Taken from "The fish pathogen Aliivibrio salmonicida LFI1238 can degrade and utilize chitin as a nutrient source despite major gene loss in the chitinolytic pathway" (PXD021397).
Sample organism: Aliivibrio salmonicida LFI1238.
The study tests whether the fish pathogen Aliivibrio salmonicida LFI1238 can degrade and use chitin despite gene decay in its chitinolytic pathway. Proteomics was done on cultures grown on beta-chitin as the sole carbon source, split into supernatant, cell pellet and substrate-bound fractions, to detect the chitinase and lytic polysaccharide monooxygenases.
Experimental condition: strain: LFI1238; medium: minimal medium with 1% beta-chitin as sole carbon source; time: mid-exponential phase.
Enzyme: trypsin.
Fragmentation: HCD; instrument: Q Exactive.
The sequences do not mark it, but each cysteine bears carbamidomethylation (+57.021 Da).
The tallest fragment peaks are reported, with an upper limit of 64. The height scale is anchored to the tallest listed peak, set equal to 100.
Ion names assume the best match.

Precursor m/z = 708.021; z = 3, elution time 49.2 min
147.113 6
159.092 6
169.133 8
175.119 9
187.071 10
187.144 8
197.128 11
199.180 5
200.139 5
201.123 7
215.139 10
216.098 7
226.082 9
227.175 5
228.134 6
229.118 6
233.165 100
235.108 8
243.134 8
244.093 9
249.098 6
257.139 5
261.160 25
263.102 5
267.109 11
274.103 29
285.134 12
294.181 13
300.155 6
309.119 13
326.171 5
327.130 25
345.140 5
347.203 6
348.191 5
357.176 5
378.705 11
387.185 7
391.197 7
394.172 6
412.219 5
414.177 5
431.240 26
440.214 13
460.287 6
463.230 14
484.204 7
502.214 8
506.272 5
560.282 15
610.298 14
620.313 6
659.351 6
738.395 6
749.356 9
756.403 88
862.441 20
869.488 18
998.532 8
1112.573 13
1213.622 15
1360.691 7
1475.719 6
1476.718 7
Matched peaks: y1 at 147.113, y2 at 294.181, y3 at 431.240, y4 at 560.282, y5 at 659.351, y6 at 756.403, y6++ at 378.705, y7 at 869.488, y8 at 998.532, y9 at 1112.573, y10 at 1213.622, y11 at 1360.691, y12 at 1475.719, b2 at 261.160, b3 at 348.191, y6-H2O at 738.395, a2 at 233.165, int. PV-CO at 169.133, int. GE at 187.071, int. PV at 197.128, int. LS at 201.123, int. EL-CO at 215.139, int. TN at 216.098, int. NE-H2O at 226.082, int. LD at 229.118, int. DF-CO at 235.108, int. EL at 243.134, int. NE at 244.093, int. EH-H2O at 249.098, int. HF-CO at 257.139, int. DF at 263.102, int. EH at 267.109, int. SGE at 274.103, int. HF at 285.134, int. GEL at 300.155, int. PVE at 326.171, int. TNE-H2O at 327.130, int. TNE at 345.140, int. NEL at 357.176, int. LSGE at 387.185, int. EHF at 414.177, int. PVEH at 463.230, int. PVEHF at 610.298, y12 iso1 at 1476.718
ID: FLSGELDFTNELPVEHFK [firm]
Mods: none
Elemental formula: C99H144N22O30
Backbone bonds with an ion: 14 of 17
Source protein: Oligopeptide transport system permease protein B (oppA, B6EH49)
Species: Aliivibrio salmonicida
Neutral mass: 2121.041 Da